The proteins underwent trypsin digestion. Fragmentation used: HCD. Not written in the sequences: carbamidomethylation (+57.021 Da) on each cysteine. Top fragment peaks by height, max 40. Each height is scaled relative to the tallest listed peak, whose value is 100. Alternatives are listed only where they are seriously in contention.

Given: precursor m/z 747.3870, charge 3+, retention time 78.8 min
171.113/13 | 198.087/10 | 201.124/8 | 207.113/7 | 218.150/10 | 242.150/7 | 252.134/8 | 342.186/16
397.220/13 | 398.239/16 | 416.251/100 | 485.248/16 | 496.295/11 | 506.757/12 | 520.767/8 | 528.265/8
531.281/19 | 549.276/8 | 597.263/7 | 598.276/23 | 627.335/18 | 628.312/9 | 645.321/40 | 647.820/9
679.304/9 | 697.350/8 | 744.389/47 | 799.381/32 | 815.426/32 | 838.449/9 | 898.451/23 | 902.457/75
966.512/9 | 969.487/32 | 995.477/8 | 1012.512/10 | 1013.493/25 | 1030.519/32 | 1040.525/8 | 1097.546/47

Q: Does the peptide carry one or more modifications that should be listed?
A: No.

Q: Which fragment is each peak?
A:
218.15: y2
416.25: y4
531.28: y5
645.32: y6
744.39: y7
815.43: y8
902.46: y9
1030.52: y10
342.19: b3
528.27: b4
627.34: b5
799.38: b7
898.45: b8
969.49: b9
1040.53: b10
1097.55: b11
201.12: y2-NH3
398.24: y4-H2O
1012.51: y10-H2O
1013.49: y10-NH3
506.76: y10-H2O^2
171.11: int VA
242.15: int IQ
496.30: int PIWV

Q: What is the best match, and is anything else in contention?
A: MPIWVGDVAAGIQSAVNDPTAK - 98%

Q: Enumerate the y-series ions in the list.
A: y2, y4, y5, y6, y7, y8, y9 and y10.

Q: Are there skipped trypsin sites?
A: Missed cleavages: none.